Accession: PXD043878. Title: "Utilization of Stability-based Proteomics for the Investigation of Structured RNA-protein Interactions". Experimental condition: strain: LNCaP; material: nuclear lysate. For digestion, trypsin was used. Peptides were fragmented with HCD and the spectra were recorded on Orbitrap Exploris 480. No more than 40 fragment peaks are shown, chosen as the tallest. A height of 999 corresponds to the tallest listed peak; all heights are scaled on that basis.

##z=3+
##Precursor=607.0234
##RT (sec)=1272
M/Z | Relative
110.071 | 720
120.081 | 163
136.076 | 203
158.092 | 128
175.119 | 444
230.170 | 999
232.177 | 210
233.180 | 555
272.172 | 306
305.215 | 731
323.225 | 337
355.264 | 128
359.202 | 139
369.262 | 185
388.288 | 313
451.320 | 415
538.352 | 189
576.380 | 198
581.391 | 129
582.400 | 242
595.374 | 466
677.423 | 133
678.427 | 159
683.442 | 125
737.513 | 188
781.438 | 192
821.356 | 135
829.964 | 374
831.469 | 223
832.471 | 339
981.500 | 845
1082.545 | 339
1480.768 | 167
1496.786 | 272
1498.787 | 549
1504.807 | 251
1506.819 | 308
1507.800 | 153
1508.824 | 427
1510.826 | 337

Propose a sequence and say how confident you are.
(tmtpro)-K(tmtpro)TPCGEGSK(tmtpro), 99%

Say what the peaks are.
981.500: y(7), 305.215: whole tag, 595.374: y(3), 451.320: y(1), 1082.545: y(8), 781.438: y(5), 538.352: y(2), 737.513: b(1), 369.262: b(1) 2+